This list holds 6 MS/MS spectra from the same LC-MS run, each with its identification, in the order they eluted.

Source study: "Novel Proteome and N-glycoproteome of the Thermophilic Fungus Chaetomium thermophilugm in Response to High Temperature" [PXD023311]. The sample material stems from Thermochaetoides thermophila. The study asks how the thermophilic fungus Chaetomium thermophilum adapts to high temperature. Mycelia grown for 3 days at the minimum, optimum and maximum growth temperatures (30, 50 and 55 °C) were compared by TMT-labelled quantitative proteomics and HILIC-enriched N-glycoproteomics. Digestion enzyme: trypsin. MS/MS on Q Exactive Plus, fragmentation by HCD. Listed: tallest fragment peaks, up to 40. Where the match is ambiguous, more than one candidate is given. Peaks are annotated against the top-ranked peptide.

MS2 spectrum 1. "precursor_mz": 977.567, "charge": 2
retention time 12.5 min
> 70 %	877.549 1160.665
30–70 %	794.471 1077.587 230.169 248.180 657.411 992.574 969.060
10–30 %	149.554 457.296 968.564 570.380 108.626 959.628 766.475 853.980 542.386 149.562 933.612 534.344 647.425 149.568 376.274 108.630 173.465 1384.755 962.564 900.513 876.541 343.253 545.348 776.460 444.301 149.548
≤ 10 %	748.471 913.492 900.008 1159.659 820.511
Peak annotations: cleaved tag = 230.169, y1+ = 376.274, b2+ = 457.296, y3+ = 534.344, a3+ = 542.386, b3+ = 570.380, b4+ = 657.411, p-H2O++ = 968.564, p-NH3++ = 969.060, y11+ = 1384.755
Proposed sequence: [TMT6plex]-NIISEIYGTISTGK[TMT6plex] [90%]
Bonds covered: 5 of 13
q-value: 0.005

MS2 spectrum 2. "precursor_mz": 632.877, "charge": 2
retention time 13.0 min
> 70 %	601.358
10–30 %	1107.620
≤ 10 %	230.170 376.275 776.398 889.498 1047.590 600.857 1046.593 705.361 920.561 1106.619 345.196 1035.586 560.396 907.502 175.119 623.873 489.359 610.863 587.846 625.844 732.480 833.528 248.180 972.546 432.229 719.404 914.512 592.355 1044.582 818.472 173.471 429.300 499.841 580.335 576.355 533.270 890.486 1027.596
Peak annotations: cleaved tag = 230.170, b1+ = 345.196, y1+ = 376.275, b2+ = 432.229, y2+ = 489.359, b3+ = 533.270, y3+ = 560.396, p-H2O++ = 623.873, b5+ = 705.361, y5+ = 732.480, b6+ = 776.398, y6+ = 833.528, y7+ = 920.561
Proposed sequence: [TMT6plex]-DSTTAALK[TMT6plex] [99%]
Bonds covered: 6 of 7
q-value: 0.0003

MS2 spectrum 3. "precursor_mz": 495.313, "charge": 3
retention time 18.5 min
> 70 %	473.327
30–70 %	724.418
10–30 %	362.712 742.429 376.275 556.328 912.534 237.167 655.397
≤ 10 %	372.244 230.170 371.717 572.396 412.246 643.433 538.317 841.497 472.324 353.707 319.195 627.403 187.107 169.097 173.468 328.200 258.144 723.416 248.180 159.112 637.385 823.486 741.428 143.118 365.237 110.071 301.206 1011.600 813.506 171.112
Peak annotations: internal-VA-CO = 143.118, internal-SV-CO = 159.112, internal-AP = 169.097, internal-VA = 171.112, internal-SV = 187.107, cleaved tag = 230.170, y2++ = 237.167, internal-SVA = 258.144, b1+ = 301.206, b2+ = 372.244, y1+ = 376.275, y2+ = 473.327, b4-H2O+ = 538.317, b4+ = 556.328, y3+ = 572.396, a5+ = 627.403, b5-H2O+ = 637.385, y4+ = 643.433, b5+ = 655.397, b6-H2O+ = 724.418, b6+ = 742.429, a7+ = 813.506, b7-H2O+ = 823.486, b7+ = 841.497, b8+ = 912.534, b9+ = 1011.600
Proposed sequence: [TMT6plex]-AAPSVSVAVPK[TMT6plex] [99%]
Bonds covered: 9 of 10
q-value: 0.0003

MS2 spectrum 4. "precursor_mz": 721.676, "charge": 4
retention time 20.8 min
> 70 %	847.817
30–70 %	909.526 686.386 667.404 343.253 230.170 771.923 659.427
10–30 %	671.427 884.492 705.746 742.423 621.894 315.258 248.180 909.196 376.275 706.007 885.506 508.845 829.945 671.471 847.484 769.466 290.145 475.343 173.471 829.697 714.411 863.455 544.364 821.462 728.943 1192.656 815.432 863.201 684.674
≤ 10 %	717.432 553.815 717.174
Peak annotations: cleaved tag = 230.170, a1+ = 315.258, b1+ = 343.253, y1+ = 376.275, y2+ = 475.343, y5++ = 508.845, y3-H2O+ = 544.364, y7++ = 621.894, y4+ = 659.427, y12+++ = 667.404, y8++ = 671.427, y13+++ = 705.746, b9++ = 714.411, p-H2O++++ = 717.174, y9++ = 728.943, b14+++ = 742.423, b5+ = 769.466, b10++ = 771.923, b11++ = 821.462, y17+++ = 847.817, b6+ = 884.492
Proposed sequence: [TMT6plex]-LPITDDAK[TMT6plex]DDVPEK[TMT6plex]PSVK[TMT6plex] [99%]
Bonds covered: 10 of 17
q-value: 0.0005

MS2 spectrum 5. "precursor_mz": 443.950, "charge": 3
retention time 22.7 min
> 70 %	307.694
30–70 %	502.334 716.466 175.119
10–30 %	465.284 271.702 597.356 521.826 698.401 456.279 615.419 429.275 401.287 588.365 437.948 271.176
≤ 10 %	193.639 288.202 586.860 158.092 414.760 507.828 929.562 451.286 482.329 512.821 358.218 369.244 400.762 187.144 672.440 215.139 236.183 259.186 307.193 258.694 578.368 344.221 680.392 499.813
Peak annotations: y1-NH3+ = 158.092, y1+ = 175.119, internal-TL-CO = 187.144, b1++ = 193.639, internal-TL = 215.139, y2-NH3+ = 271.176, y2+ = 288.202, b3++ = 307.694, b4++ = 358.218, y3+ = 401.287, b5++ = 414.760, p-H2O+++ = 437.948, b6-H2O++ = 456.279, b6++ = 465.284, b2-NH3+ = 482.329, y4+ = 502.334, b7-H2O++ = 512.821, b7++ = 521.826, b8++ = 578.368, b3-NH3+ = 597.356, y5+ = 615.419, b4-NH3+ = 698.401, y6+ = 716.466, b6+ = 929.562
Proposed sequence: [TMT6plex]-RLDTLTLLR [99%]
Bonds covered: 7 of 8
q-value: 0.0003

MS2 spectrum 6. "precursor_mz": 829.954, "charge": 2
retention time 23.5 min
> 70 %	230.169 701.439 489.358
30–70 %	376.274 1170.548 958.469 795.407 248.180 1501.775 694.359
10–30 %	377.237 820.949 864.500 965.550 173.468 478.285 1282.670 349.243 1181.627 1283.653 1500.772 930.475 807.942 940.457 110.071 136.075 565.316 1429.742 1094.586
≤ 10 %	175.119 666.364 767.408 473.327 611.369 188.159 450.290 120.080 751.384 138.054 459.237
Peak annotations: immonium F = 120.080, immonium Y = 136.075, cleaved tag = 230.169, a1+ = 349.243, y1+ = 376.274, b1+ = 377.237, a2+ = 450.290, b2+ = 478.285, y2+ = 489.358, b3+ = 565.316, a4+ = 666.364, b4+ = 694.359, y4+ = 701.439, a5+ = 767.408, b5+ = 795.407, p-H2O++ = 820.949, y5+ = 864.500, a6+ = 930.475, b6-H2O+ = 940.457, b6+ = 958.469, y6+ = 965.550, y7+ = 1094.586, b8+ = 1170.548, y8+ = 1181.627, y9+ = 1282.670
Proposed sequence: [TMT6plex]-FTSETYPDLK[TMT6plex] [99%]
Bonds covered: 8 of 9
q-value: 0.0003